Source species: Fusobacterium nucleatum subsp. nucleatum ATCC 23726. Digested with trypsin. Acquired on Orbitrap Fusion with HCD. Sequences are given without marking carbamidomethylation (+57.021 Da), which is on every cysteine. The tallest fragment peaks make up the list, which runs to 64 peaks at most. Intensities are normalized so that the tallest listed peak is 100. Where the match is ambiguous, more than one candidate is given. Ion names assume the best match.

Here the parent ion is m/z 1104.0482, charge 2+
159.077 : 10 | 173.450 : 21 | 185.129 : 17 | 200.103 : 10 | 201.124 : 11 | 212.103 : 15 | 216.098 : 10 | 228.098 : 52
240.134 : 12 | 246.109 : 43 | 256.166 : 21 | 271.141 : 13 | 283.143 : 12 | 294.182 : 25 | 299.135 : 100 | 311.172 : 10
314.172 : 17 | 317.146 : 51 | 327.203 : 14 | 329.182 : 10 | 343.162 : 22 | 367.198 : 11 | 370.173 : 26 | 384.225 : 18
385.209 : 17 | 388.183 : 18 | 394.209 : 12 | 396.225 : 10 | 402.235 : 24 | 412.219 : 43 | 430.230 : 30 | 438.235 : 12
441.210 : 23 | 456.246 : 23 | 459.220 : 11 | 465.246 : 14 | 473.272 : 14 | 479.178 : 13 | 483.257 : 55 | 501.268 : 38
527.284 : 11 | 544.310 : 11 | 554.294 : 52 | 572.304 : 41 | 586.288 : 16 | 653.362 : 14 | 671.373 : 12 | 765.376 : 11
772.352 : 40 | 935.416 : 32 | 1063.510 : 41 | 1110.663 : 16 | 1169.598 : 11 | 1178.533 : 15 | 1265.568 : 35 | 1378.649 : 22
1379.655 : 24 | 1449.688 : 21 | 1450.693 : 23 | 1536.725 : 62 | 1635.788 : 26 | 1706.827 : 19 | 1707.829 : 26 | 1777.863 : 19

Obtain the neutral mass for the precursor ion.
The expression (m/z − 1.00728) × 2 evaluates to 2206.082 Da.

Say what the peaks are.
{"299.135": "b4-H2O", "1536.725": "y13", "483.257": "b6-H2O", "554.294": "b7-H2O", "228.098": "b3-H2O", "317.146": "b4", "412.219": "b5-H2O", "246.109": "b3", "1063.510": "y8", "572.304": "b7", "772.352": "y6", "501.268": "b6", "1265.568": "y10", "935.416": "y7", "430.230": "b5", "1635.788": "y14", "1707.829": "y15 iso1", "294.182": "y2", "1379.655": "y11 iso1", "402.235": "a5", "1450.693": "y12 iso1", "1378.649": "y11", "256.166": "ALA internal", "1449.688": "y12", "1706.827": "y15", "1777.863": "y16", "185.129": "AL internal", "586.288": "y4", "1178.533": "y9", "327.203": "ALAA internal", "653.362": "b8-H2O", "473.272": "a6", "479.178": "YGEE internal", "671.373": "b8", "544.310": "a7", "201.124": "LS internal", "329.182": "AAVS internal", "159.077": "GT internal"}

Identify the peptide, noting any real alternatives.
SGTALAAVSALSDKYGEEYFK (99%)

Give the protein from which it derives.
ABC transporter, solute-binding protein (HMPREF0397_0121, D5RA86), residues 183 to 203.